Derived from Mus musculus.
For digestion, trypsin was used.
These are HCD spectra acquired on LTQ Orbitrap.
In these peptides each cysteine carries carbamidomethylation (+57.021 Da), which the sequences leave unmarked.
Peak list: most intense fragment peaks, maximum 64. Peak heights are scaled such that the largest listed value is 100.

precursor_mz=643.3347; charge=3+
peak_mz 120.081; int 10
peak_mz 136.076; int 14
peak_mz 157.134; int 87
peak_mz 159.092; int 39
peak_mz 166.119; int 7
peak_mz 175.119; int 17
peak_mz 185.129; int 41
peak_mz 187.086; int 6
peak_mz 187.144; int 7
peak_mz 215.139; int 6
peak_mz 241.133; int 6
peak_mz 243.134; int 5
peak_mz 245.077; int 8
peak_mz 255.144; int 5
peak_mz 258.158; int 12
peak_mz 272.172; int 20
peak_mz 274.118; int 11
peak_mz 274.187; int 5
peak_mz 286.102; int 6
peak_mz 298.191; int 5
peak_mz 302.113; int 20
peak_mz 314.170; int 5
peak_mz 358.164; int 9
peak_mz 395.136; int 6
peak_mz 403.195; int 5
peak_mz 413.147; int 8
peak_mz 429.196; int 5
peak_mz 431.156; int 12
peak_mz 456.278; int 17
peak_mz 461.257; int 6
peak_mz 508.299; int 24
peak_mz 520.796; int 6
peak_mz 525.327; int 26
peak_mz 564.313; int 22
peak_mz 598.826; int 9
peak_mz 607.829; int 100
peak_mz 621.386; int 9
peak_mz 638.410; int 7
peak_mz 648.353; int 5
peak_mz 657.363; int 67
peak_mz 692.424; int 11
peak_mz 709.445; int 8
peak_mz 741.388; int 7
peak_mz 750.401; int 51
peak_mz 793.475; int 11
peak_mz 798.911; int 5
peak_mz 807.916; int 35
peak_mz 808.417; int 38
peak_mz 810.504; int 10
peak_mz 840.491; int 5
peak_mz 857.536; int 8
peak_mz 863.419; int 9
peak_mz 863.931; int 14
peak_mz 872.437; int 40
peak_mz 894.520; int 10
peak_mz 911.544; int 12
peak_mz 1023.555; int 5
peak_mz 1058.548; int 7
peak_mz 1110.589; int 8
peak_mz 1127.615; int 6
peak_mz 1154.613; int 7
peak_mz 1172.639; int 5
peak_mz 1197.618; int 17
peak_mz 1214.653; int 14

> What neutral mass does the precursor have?
(m/z − 1.00728) × 3 = 1926.982 Da.

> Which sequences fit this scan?
ALEDWVSSETTALPRPR
Certainty: very high, 99%

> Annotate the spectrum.
175.119 y1 | 272.172 y2 | 525.327 y4 | 638.410 y5 | 709.445 y6 | 911.544 y8 | 456.278 y8^2 | 520.796 y9^2 | 1127.615 y10 | 564.313 y10^2 | 1214.653 y11 | 607.829 y11^2 | 657.363 y12^2 | 750.401 y13^2 | 807.916 y14^2 | 872.437 y15^2 | 185.129 b2 | 314.170 b3 | 429.196 b4 | 255.144 y2-NH3 | 508.299 y4-NH3 | 621.386 y5-NH3 | 692.424 y6-NH3 | 793.475 y7-NH3 | 894.520 y8-NH3 | 1023.555 y9-NH3 | 1110.589 y10-NH3 | 1197.618 y11-NH3 | 598.826 y11-H2O^2 | 648.353 y12-H2O^2 | 798.911 y14-H2O^2 | 863.931 y15-NH3^2 | 157.134 a2 | 215.139 internal LE-CO | 243.134 internal LE | 245.077 internal ED | 274.118 internal DW-CO | 302.113 internal DW | 358.164 internal LED | 413.147 internal EDW-H2O | 431.156 internal EDW | 159.092 Imm-W | 808.417 y14^2+i